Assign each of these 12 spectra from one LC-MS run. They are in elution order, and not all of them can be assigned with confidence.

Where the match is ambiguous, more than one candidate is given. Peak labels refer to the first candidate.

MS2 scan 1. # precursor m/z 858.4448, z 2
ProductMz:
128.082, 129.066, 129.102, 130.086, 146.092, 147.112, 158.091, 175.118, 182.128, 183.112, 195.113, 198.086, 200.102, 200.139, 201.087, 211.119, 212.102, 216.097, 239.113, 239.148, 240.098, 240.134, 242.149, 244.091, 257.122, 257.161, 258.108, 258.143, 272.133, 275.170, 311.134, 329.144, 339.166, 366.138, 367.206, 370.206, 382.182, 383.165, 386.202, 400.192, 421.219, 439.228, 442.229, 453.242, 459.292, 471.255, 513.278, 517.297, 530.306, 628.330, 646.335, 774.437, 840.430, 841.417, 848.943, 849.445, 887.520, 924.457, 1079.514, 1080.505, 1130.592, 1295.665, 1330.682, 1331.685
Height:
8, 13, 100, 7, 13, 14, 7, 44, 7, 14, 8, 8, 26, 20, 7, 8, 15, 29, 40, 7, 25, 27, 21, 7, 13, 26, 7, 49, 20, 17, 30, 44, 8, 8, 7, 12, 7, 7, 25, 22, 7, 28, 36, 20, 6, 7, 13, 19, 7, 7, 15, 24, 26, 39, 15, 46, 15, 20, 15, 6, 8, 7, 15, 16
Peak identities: 147.11 = y1 +K | 275.17 = y2 +Q | 517.30 = y4 +LE | 646.34 = y5 +E | 774.44 = y6 +K | 887.52 = y7 +L | 1130.59 = y9 +NE | 1330.68 = y11 +AE | 257.12 = b2 +QQ | 129.10 = y1-H2O | 130.09 = y1-NH3 | 257.16 = y2-H2O | 258.14 = y2-NH3 | 386.20 = y3-H2O | 628.33 = y5-H2O | 239.11 = b2-H2O | 240.10 = b2-NH3 | 367.21 = b3-H2O | 439.23 = b4-NH3 | 924.46 = b8-NH3 | 848.94 = precursor-H2O++ | 849.45 = precursor-NH3++ | 1331.69 = y11 isotope
Sequence: QQKAENELKELEQK isolated at M+1
Posterior probability: 0.60
Runners-up: QQ[Deamidated]KAENELKELEQK (0.15); QQKAEN[Deamidated]ELKELEQK (0.10)
Observed mass: 1714.875 Da (M+1 peak)

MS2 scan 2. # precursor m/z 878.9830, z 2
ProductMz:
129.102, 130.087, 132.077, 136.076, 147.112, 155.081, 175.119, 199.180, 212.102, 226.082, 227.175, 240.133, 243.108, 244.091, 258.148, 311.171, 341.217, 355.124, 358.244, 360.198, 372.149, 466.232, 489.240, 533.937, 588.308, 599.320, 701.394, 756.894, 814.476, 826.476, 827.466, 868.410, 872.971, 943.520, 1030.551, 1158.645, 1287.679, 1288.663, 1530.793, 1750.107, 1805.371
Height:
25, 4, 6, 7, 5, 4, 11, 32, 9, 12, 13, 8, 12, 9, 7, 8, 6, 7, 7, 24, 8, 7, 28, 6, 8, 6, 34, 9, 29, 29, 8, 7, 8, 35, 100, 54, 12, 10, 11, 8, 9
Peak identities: 175.12 = y1 +R | 360.20 = y3 +QG | 489.24 = y4 +E | 588.31 = y5 +V | 701.39 = y6 +L | 814.48 = y7 +L | 943.52 = y8 +E | 1030.55 = y9 +S | 1158.65 = y10 +K | 1287.68 = y11 +E | 227.18 = b2 +LL | 341.22 = b3 +N | 199.18 = a2 | 243.11 = NQ internal | 372.15 = NQE internal
Sequence: LLNQEKSELLVEQGR isolated at M+1
Posterior probability: 0.90
Monoisotopic mass: 1754.9527 Da | Intensity explained: 63% | Backbone bonds with an ion: 12 of 14 | Observed mass: 1755.951 Da (M+1 peak)

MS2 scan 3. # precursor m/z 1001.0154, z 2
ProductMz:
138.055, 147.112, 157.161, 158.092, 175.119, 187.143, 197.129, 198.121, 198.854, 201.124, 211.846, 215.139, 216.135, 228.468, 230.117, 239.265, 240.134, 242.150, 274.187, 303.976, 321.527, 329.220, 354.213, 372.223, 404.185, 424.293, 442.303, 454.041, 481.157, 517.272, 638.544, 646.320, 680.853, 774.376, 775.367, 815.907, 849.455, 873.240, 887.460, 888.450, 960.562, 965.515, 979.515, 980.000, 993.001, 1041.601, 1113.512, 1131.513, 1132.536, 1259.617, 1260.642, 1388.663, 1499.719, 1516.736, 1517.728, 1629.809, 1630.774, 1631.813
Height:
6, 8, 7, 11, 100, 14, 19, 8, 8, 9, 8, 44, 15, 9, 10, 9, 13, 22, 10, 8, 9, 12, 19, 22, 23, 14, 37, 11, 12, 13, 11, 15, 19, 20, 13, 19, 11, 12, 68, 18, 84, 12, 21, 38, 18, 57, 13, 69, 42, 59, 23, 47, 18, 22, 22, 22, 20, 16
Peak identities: 175.12 = y1 +R | 404.19 = y3 +ND | 517.27 = y4 +L | 646.32 = y5 +E | 774.38 = y6 +Q | 887.46 = y7 +L | 1131.51 = y9 +ED | 1259.62 = y10 +K | 1388.66 = y11 +E | 1516.74 = y12 +Q | 1629.81 = y13 +L | 215.14 = b2 +IT | 372.22 = b3 +R[Deamidated] | 158.09 = y1-NH3 | 1113.51 = y9-H2O | 1499.72 = y12-NH3 | 197.13 = b2-H2O | 354.21 = b3-H2O | 187.14 = a2 | 242.15 = LQ internal | 1517.73 = y12 isotope
Sequence: ITR[Deamidated]LQEKEDLQELNDR
Posterior probability: 0.99
Monoisotopic mass: 2000.0174 Da | Intensity explained: 50% | Backbone bonds with an ion: 12 of 15 | Observed mass: 2000.016 Da

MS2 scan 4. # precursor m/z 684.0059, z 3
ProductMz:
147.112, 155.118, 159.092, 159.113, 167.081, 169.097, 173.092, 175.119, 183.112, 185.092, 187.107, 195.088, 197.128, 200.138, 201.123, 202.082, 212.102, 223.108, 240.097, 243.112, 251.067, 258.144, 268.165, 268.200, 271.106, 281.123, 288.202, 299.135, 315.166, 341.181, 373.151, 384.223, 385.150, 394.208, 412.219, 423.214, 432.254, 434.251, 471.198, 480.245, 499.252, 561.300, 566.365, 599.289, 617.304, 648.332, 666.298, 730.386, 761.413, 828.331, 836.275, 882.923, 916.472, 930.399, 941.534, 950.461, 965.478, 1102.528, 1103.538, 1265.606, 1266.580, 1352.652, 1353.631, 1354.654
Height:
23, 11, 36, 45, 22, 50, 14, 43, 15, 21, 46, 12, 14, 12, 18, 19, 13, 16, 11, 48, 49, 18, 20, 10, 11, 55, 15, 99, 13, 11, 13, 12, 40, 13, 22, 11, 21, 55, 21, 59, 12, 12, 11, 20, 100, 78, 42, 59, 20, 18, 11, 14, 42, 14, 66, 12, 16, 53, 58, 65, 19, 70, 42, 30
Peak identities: 147.11 = y1 +K | 480.25 = y4 +GFE | 617.30 = y5 +H | 730.39 = y6 +L | 916.47 = y7 +W | 1102.53 = y9 +GE | 1265.61 = y10 +Y | 1352.65 = y11 +S | 187.11 = b2 +VS | 258.14 = y2-H2O | 599.29 = y5-H2O | 169.10 = b2-H2O | 268.17 = b3-H2O | 159.11 = a2 | 281.12 = PSN-H2O internal | 299.14 = PSN internal | 315.17 = SNL internal | 373.15 = GEW internal | 412.22 = PSNL internal | 471.20 = HGFE internal | 499.25 = PSNLS internal | 159.09 = imm W | 1103.54 = y9 isotope
Sequence: VSVPSNLSYGEWLHGFEK isolated at M+1
Posterior probability: 0.55
Runners-up: VSVPSN[Deamidated]LSYGEWLHGFEK (0.30)
A deamidated peptide is hard to tell from a heavier isotope of the unmodified one.
Observed mass: 2048.996 Da (M+1 peak)

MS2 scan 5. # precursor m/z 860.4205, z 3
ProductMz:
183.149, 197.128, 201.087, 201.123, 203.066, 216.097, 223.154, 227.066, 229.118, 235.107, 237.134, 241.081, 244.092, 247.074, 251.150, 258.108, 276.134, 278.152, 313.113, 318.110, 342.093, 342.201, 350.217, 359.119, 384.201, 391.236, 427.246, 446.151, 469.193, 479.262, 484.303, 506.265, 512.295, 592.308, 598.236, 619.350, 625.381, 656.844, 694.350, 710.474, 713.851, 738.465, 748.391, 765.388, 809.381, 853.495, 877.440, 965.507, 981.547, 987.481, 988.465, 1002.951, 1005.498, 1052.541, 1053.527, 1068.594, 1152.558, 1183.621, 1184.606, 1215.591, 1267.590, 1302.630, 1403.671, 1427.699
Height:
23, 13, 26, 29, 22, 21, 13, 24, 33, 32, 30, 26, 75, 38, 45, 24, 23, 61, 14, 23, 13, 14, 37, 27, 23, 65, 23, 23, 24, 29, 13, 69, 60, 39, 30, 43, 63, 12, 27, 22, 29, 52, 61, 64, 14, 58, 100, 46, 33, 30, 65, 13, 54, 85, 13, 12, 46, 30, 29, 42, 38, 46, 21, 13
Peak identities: 278.15 = y2 +MK | 391.24 = y3 +L | 506.27 = y4 +D | 619.35 = y5 +L | 748.39 = y6 +E | 877.44 = y7 +E | 1005.50 = y8 +Q | 1152.56 = y9 +F | 1267.59 = y10 +D | 512.30 = b4 | 625.38 = b5 +L | 738.47 = b6 +L | 853.50 = b7 +D | 427.25 = b7++ | 981.55 = b8 +Q | 1068.59 = b9 +S | 1183.62 = b10 +D | 592.31 = b10++ | 713.85 = b12++ +QD | 987.48 = y8-H2O | 988.47 = y8-NH3 | 484.30 = a4 | 710.47 = a6 | 201.12 = LD-CO internal | 203.07 = SD internal | 216.10 = QS internal | 223.15 = HL-CO internal | 229.12 = LD internal | 237.13 = VH internal | 244.09 = DQ internal | 251.15 = HL internal | 258.11 = QE internal | 276.13 = FQ internal | 342.20 = LLD internal | 350.22 = VHL internal | 359.12 = DQD internal | 384.20 = FVH internal | 446.15 = DQSD internal | 479.26 = HLLD internal
Sequence: KFVHLLDQSDQDFQEELDLMK isolated at M+1
Posterior probability: 0.90
Monoisotopic mass: 2577.2421 Da | Intensity explained: 68% | Backbone bonds with an ion: 16 of 20 | Observed mass: 2578.240 Da (M+1 peak)

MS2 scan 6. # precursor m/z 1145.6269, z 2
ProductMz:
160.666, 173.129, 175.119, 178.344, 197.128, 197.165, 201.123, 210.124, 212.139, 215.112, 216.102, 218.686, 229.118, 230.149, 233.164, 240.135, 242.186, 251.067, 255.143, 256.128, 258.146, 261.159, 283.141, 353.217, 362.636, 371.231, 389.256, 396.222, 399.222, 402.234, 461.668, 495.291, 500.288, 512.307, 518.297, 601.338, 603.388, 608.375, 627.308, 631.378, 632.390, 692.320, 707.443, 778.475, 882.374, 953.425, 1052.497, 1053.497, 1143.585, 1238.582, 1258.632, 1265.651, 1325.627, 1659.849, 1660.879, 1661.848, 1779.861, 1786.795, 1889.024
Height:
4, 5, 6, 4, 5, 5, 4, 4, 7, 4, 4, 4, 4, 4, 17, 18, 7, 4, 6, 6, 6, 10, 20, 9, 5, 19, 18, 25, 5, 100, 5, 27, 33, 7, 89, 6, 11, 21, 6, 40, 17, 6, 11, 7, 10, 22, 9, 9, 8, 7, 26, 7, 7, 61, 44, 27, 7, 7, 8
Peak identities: 402.23 = y4 | 882.37 = y8 | 953.43 = y9 +A | 1052.50 = y10 +V | 1659.85 = y17 | 261.16 = b2 +FL | 389.26 = b3 +K | 518.30 = b4 +E | 631.38 = b5 +I | 1889.02 = b18 | 230.15 = y2-H2O | 500.29 = b4-H2O | 233.16 = a2 | 603.39 = a5 | 240.14 = KE-H2O internal | 242.19 = LK internal | 256.13 = PGT internal | 258.15 = KE internal | 283.14 = PGGA internal | 353.22 = LKE-H2O internal | 371.23 = LKE internal | 396.22 = PGGAL internal | 495.29 = PGGALV internal | 1053.50 = y10 isotope
Sequence: FLKEIPGGALVLVASYDDPGTK
Posterior probability: 0.90
Monoisotopic mass: 2289.2256 Da | Intensity explained: 65% | Backbone bonds with an ion: 8 of 21 | Observed mass: 2289.239 Da

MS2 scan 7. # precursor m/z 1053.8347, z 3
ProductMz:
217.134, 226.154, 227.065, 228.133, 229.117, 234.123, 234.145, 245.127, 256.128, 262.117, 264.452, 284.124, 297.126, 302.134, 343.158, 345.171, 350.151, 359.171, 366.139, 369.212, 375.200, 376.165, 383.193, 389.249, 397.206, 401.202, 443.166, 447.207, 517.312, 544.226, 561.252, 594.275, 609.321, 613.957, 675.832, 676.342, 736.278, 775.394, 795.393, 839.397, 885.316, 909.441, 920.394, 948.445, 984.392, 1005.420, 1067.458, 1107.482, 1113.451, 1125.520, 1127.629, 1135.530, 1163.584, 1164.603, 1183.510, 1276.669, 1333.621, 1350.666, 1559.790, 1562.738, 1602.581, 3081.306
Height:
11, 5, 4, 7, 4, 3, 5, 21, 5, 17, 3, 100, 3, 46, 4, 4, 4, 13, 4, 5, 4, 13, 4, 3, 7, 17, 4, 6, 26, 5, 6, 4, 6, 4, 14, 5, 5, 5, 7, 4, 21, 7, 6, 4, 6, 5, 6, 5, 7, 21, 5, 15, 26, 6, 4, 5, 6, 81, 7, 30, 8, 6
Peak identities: 389.25 = y3 +LTR | 517.31 = y4 +Q | 909.44 = y7 +YND | 1125.52 = y9 +SE | 1350.67 = y11 +PK | 675.83 = y11++ | 1562.74 = y13 +PD | 1135.53 = y19++ | 302.13 = b3 +DSV | 401.20 = b4 +V | 775.39 = b7 +LNF | 1333.62 = y11-NH3 | 284.12 = b3-H2O | 383.19 = b4-H2O | 217.13 = PF-CO internal | 226.15 = PK internal | 228.13 = LN internal | 234.12 = NF-CO internal | 245.13 = PF internal | 262.12 = NF internal | 350.15 = FMA internal | 359.17 = FNP internal | 375.20 = LNF internal | 376.17 = PFM internal | 447.21 = PFMA internal | 594.28 = PFMAF internal
Sequence: DSVVLNFNPFMAFNPDPKSEYNDQLTR isolated at M+1
Posterior probability: 0.85
Runners-up: something unlisted (0.15)
Monoisotopic mass: 3157.4815 Da | Intensity explained: 69% | Backbone bonds with an ion: 10 of 26 | Observed mass: 3158.482 Da (M+1 peak)

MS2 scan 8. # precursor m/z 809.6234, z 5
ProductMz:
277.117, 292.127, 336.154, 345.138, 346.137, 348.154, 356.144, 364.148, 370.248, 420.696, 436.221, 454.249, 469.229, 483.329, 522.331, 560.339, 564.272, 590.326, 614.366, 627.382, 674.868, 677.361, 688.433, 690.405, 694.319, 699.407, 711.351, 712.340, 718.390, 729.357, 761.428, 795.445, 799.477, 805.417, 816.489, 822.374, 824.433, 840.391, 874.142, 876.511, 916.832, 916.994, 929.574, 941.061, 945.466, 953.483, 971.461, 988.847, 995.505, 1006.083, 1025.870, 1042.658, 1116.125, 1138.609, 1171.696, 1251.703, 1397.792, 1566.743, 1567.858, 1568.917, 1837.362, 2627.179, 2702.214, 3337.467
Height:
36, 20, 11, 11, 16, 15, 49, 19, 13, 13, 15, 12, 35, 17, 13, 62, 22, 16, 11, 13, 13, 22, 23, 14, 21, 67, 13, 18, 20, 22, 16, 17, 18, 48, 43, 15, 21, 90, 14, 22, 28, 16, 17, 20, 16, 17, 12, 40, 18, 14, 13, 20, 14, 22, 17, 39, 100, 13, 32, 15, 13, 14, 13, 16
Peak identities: 560.34 = y5 | 688.43 = y6 +K | 816.49 = y7 +Q | 929.57 = y8 +I | 1042.66 = y9 +L | 1171.70 = y10 +E | 1397.79 = y12 +PE | 699.41 = y12++ | 876.51 = y16++ | 627.38 = y17+++ +K | 1006.08 = y18++ +M | 916.83 = y24+++ | 277.12 = b2 +[Acetyl]-SF | 364.15 = b3 +S | 712.34 = b6 +GKY | 840.39 = b7 +Q | 420.70 = b7++ | 953.48 = b8 +L | 799.48 = y7-NH3 | 690.41 = y12-H2O++ | 346.14 = b3-H2O | 694.32 = b6-H2O | 348.15 = b6-NH3++ | 822.37 = b7-H2O | 336.15 = a3 | 292.13 = YQ internal | 345.14 = SQE internal | 356.14 = PEE internal | 436.22 = SGKY internal | 469.23 = LPEE internal | 483.33 = LIQK internal
Sequence: [Acetyl]-SFSGKYQLQSQENFEAFMKAIGLPEELIQKGKDIK
Posterior probability: 0.90
Monoisotopic mass: 4043.0714 Da | Intensity explained: 59% | Backbone bonds with an ion: 16 of 34 | Observed mass: 4043.081 Da

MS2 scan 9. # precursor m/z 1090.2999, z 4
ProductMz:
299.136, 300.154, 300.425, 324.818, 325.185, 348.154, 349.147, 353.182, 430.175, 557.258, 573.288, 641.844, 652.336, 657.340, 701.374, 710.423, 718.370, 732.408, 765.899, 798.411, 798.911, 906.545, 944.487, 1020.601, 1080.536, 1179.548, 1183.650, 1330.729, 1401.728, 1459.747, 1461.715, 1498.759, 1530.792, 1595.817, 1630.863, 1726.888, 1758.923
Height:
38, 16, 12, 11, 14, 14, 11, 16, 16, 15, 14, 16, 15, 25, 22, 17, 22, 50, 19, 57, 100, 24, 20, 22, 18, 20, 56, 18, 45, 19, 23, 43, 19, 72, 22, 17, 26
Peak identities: 732.41 = y6 | 944.49 = y8 +PD | 1401.73 = y13 | 1498.76 = y14 +P | 1595.82 = y15 +P | 798.41 = y15++ | 1726.89 = y16 +M | 1179.55 = y22++ | 710.42 = b6 | 906.55 = b8 +PV | 1020.60 = b9 +N | 1183.65 = b10 +Y | 1330.73 = b11 +F | 701.37 = b12++ +A | 1530.79 = b13 +E | 765.90 = b13++ | 1758.92 = b15 +VE | 657.34 = b11-NH3++ | 300.15 = AEV internal | 348.15 = FAE internal | 430.18 = PSNM internal | 798.91 = y15++ isotope
Sequence: LVLNRNPVNYFAEVEQIAFDPSNMPPGIEASPDKMLQGR isolated at M+1
Posterior probability: 0.90
Monoisotopic mass: 4356.1671 Da | Intensity explained: 73% | Backbone bonds with an ion: 15 of 38 | Observed mass: 4357.170 Da (M+1 peak)

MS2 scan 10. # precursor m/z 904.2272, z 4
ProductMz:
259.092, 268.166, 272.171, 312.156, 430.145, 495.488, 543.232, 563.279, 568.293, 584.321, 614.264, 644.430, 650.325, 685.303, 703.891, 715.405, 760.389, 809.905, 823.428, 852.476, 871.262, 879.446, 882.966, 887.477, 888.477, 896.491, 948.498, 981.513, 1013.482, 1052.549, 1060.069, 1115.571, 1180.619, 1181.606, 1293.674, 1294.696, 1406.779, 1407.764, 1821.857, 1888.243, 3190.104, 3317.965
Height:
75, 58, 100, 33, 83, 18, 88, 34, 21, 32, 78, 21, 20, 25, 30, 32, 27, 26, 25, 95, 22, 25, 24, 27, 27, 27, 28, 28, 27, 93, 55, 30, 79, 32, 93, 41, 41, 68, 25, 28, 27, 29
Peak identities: 715.41 = y6 | 852.48 = y7 +H | 981.51 = y8 +E | 1052.55 = y9 +A | 1180.62 = y10 +Q | 1293.67 = y11 +L | 1406.78 = y12 +I | 703.89 = y12++ | 1060.07 = y19++ | 1115.57 = y20-NH3++ | 312.16 = b6-NH3++
Sequence: AEPDVKKLEDQLQGGQLEEVILQAEHELNLAR isolated at M+1
Posterior probability: 0.90
Monoisotopic mass: 3611.8795 Da | Intensity explained: 34% | Backbone bonds with an ion: 8 of 31 | Observed mass: 3612.880 Da (M+1 peak)

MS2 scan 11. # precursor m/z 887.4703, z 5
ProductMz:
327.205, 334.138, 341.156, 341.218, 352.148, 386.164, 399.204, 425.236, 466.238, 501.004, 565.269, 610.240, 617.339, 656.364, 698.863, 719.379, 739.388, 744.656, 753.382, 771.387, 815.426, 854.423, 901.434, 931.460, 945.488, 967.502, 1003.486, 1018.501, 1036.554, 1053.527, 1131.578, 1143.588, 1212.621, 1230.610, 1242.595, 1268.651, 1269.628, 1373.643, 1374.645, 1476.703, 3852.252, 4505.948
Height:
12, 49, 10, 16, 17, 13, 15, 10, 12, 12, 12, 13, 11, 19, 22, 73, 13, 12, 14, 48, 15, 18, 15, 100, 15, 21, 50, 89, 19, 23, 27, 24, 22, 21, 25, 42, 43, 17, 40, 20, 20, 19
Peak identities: 719.38 = y6 | 931.46 = y8 +PD | 466.24 = y8++ | 1018.50 = y9 +S | 1131.58 = y10 +L | 1268.65 = y11 +H | 698.86 = y12++ +K | 1003.49 = y17++ | 327.21 = NLV internal | 341.22 = LLN internal
Sequence: VFAENKEIQKLAEQFVLLNLVYETTDKHLSPDGQYVPR isolated at M+1
Posterior probability: 0.35
Runners-up: VFAEN[Deamidated]KEIQKLAEQFVLLNLVYETTDKHLSPDGQYVPR (0.10); VFAENKEIQKLAEQ[Deamidated]FVLLNLVYETTDKHLSPDGQYVPR (0.05); VFAENKEIQ[Deamidated]KLAEQFVLLNLVYETTDKHLSPDGQYVPR (0.05); something unlisted (0.45)
Observed mass: 4432.315 Da (M+1 peak)

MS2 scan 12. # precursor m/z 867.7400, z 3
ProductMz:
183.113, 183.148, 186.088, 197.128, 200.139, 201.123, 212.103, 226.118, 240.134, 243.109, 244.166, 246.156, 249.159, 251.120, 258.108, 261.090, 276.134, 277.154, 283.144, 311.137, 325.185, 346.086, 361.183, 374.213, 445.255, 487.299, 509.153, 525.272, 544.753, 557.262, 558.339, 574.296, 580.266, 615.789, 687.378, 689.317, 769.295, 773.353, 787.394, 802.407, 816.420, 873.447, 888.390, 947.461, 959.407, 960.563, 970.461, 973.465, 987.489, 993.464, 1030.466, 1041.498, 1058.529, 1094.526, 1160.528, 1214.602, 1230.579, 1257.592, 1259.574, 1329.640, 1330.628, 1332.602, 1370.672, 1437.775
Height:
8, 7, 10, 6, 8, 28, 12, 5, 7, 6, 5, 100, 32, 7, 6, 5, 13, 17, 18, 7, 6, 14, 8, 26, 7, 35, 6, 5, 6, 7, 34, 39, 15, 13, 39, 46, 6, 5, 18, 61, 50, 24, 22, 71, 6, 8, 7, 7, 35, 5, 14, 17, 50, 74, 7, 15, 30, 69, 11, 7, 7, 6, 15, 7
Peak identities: 246.16 = y2 +AR | 374.21 = y3 +Q | 487.30 = y4 +L | 558.34 = y5 +A | 687.38 = y6 +E | 816.42 = y7 +E | 947.46 = y8 +M | 1094.53 = y9 +F | 1257.59 = y10 +Y | 1370.67 = y11 +I | 201.12 = b2 +SI | 787.39 = b7 | 973.47 = b8 +W | 544.75 = b9++ +D | 580.27 = b10++ +A | 1230.58 = b11 +A | 615.79 = b11++ | 183.11 = b2-H2O | 249.16 = IY-CO internal | 258.11 = DAA internal | 261.09 = ME internal | 277.15 = IY internal | 283.14 = YF-CO internal | 311.14 = YF internal
Sequence: SISDKQQWDAAIYFMEEALQAR isolated at M+1
Posterior probability: 0.90
Monoisotopic mass: 2599.2377 Da | Intensity explained: 57% | Backbone bonds with an ion: 15 of 21 | Observed mass: 2600.198 Da (M+1 peak)

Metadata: Sample: Homo sapiens. Sample details: material: colon mucosa biopsy; clinical group: rheumatoid arthritis, gastrointestinal healthy; method: label-free LC-MS/MS, Q Exactive Plus, positive DDA. Digest: trypsin. Ions fragmented via HCD.